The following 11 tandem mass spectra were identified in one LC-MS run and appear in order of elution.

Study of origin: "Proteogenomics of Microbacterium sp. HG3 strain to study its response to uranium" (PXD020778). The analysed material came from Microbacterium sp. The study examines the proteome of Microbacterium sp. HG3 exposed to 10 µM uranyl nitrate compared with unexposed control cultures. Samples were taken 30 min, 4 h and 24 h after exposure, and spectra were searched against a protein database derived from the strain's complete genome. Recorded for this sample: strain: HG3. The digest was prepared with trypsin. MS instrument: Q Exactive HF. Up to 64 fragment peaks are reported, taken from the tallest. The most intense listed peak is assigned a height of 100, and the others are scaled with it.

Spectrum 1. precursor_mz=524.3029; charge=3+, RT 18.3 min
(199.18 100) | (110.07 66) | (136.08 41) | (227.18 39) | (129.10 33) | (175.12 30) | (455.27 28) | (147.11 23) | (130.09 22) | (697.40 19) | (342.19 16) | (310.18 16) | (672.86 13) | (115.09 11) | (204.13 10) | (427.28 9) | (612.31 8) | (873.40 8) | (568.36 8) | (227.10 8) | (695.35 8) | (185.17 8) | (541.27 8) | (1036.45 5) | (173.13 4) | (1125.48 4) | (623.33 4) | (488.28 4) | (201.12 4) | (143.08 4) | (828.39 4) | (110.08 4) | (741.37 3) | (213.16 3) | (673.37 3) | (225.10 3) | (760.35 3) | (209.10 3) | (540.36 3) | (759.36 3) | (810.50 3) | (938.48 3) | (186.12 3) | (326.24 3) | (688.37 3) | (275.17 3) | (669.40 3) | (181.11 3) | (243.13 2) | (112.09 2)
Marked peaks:
175.12: y1 +R
488.28: y4 +ALE
688.37: y6 +AE
623.33: y11^2
672.86: y12^2 +V
227.18: b2 +II
326.24: b3 +V
199.18: a2
112.09: imm R-NH3
Suggested sequence: IIVTGKDRAEALER (good, 90%)
Probable second peptide in the scan: RGQLIEIM[Oxidation]AHEAGK, 3+, precursor 523.61. Ions: y1 147.11, y2 204.13, y3 275.17, b3 342.19, b4 455.27, y5 541.27, b5 568.36, y6 612.31, b6 697.40

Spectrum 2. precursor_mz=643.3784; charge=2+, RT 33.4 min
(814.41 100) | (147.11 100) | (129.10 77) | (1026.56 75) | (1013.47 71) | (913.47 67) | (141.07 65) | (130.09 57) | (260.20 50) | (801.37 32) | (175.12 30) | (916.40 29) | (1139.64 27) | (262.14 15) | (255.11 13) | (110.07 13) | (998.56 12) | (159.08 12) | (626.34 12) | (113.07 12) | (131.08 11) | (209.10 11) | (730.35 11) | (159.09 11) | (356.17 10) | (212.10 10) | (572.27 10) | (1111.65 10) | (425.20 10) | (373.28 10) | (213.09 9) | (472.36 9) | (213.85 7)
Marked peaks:
147.11: y1 +K
260.20: y2 +L
373.28: y3 +L
472.36: y4 +V
814.41: b8
913.47: b9 +V
1026.56: b10 +L
1139.64: b11 +L
129.10: y1-H2O
130.09: y1-NH3
998.56: y10-H2O
1111.65: a11
Suggested sequence: LREAGATDVLLK (good, 90%)
Probable second peptide in the scan: GTNPDASAFYDK, 2+, precursor 643.29. Ions: b2 159.08, y2 262.14, y3 425.20, y4 572.27, y6 730.35, y7 801.37

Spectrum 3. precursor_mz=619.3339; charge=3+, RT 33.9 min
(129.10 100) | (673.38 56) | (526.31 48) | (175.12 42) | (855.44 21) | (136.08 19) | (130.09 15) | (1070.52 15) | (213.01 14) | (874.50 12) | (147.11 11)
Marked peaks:
147.11: y1 +K
855.44: y7
1070.52: y9 +SQ
526.31: b4
673.38: b5 +F
129.10: y1-H2O
130.09: y1-NH3
136.08: imm Y
Suggested sequence: RIQQFLSQNTYMAKK (good, 90%)

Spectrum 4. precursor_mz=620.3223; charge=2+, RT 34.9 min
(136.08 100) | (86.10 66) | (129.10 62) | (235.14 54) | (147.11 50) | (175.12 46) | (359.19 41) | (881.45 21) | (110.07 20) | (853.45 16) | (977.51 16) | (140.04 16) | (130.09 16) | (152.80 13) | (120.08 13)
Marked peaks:
147.11: y1 +K
359.19: y3 +PD
977.51: y8
881.45: b7
129.10: y1-H2O
130.09: y1-NH3
235.14: a2
86.10: imm L/I
120.08: imm F
136.08: imm Y
Suggested sequence: YVSDRFLPDK (good, 90%)

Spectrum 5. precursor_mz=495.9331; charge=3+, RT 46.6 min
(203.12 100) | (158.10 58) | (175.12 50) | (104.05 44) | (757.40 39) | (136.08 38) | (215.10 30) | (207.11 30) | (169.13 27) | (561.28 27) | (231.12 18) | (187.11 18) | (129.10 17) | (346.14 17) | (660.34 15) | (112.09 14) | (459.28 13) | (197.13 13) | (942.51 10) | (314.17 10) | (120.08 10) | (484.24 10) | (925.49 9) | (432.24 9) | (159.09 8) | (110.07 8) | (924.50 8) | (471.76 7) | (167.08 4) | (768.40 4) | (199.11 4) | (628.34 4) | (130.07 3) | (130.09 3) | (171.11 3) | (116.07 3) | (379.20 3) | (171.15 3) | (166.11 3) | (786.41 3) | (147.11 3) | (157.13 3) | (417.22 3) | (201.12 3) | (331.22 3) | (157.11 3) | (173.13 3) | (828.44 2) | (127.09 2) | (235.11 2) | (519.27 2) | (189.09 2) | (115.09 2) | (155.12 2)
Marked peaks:
175.12: y1 +R
331.22: y2 +R
166.11: y2^2
459.28: y4 +GA
942.51: y9
471.76: y9^2
628.34: y12^2 +DVV
231.12: b2 +MV
346.14: b3 +D
157.11: y1-H2O
828.44: y8-NH3
924.50: y9-H2O
925.49: y9-NH3
203.12: a2
314.17: int. VDV
484.24: int. PTGLD
104.05: imm M
112.09: imm R-NH3
Suggested sequence: MVDVVPTGLDGARR (good, 90%)

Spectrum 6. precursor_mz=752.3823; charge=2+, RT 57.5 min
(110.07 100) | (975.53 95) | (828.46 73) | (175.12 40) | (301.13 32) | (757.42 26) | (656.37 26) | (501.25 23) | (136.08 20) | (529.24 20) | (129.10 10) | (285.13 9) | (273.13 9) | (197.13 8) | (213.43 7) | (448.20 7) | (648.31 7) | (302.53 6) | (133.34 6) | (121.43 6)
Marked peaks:
175.12: y1 +R
656.37: y6
757.42: y7 +T
828.46: y8 +A
975.53: y9 +F
529.24: b4
501.25: a4
273.13: int. YH-CO
285.13: int. HF
301.13: int. YH
448.20: int. YHF
110.07: imm H
136.08: imm Y
Suggested sequence: IDYHFATPALAER (good, 90%)

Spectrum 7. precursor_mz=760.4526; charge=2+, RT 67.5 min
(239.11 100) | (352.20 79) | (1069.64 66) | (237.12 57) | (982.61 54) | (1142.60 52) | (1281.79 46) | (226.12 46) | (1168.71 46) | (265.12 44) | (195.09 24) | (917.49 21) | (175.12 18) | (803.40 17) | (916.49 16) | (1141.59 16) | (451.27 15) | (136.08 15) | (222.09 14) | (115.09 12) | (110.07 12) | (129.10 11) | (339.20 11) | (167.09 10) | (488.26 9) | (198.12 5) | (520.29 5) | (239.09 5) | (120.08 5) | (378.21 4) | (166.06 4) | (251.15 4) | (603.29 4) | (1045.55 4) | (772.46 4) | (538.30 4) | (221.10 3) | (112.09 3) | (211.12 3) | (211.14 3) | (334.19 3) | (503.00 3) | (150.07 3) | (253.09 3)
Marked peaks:
175.12: y1 +R
772.46: y8
982.61: y10 +PL
1069.64: y11 +S
1168.71: y12 +V
1281.79: y13 +L
239.11: b2 +TH
352.20: b3 +L
451.27: b4 +V
538.30: b5 +S
221.10: b2-H2O
334.19: b3-H2O
520.29: b5-H2O
211.12: a2
211.14: int. PL
251.15: int. HL
110.07: imm H
112.09: imm R-NH3
Suggested sequence: THLVSPLVAAATAIR (good, 90%)
Probable second peptide in the scan: TYLPQLSLDNAQR, 2+, precursor 759.90. Ions: b2 265.12, y4 488.26, y5 603.29, y7 803.40, y8 916.49, y10 1141.59

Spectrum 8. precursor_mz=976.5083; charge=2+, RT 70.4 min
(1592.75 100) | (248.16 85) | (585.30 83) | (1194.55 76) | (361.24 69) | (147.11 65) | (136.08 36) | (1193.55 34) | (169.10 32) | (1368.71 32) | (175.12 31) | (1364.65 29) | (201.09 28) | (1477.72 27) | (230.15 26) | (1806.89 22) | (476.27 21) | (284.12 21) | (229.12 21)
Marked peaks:
147.11: y1 +K
248.16: y2 +T
361.24: y3 +L
476.27: y4 +D
585.30: b5
1193.55: b10
230.15: y2-H2O
229.12: int. EV
136.08: imm Y
Suggested sequence: RDVVDTQSYEVALDLTK (good, 90%)

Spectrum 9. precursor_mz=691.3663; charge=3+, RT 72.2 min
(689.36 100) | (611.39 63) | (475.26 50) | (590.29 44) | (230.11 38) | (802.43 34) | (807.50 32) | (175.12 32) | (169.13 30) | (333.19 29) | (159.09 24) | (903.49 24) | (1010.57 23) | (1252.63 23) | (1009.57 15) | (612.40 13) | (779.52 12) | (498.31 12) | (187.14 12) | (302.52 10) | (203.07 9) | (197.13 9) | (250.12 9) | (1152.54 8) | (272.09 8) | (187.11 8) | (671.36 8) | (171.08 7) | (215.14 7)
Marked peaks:
175.12: y1 +R
333.19: y3 +GT
475.26: y5 +AA
590.29: y6 +D
689.36: y7 +V
802.43: y8 +I
903.49: y9 +T
498.31: b4
611.39: b5 +L
807.50: b7 +PV
1009.57: b9 +SD
1252.63: b11-H2O
779.52: a7
169.13: int. PV-CO
187.11: int. VS
187.14: int. TI-CO
197.13: int. PV
203.07: int. SD
215.14: int. TI
230.11: int. AGT
Suggested sequence: VRLELPVSDC[Carbamidomethyl]TIVDAAGTR (firm, 99%)

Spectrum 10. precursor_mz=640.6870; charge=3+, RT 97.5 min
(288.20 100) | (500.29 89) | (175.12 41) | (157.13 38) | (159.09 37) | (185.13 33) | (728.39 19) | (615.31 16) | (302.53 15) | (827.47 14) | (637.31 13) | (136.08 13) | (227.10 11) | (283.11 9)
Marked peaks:
175.12: y1 +R
288.20: y2 +L
500.29: y4 +PD
615.31: y5 +D
728.39: y6 +I
827.47: y7 +V
185.13: b2 +AL
157.13: a2
227.10: int. PE
Suggested sequence: ALLEGNVPEGLVIDPDLR (good, 90%)

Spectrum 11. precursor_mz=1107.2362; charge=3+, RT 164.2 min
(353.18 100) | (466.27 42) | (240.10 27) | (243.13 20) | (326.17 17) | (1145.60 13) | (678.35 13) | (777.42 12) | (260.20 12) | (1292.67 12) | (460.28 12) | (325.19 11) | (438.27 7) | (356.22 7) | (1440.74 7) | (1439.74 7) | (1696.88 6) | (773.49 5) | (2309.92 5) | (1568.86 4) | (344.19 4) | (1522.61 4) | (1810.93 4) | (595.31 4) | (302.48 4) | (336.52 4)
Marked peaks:
260.20: y2 +IK
460.28: y4 +AE
1145.60: y11
1292.67: y12 +F
1439.74: y13 +F
1696.88: y15 +EK
240.10: b2 +[Gln->pyro-Glu]-QQ
353.18: b3 +L
466.27: b4 +L
595.31: b5 +E
678.35: b6-H2O
777.42: b7-H2O
325.19: a3
438.27: a4
243.13: int. LE
356.22: int. LLE
1440.74: y13 iso1
Suggested sequence: [Gln->pyro-Glu]-QQLLETVAETDDALLEKFFGGEELTVAEIK (good, 90%)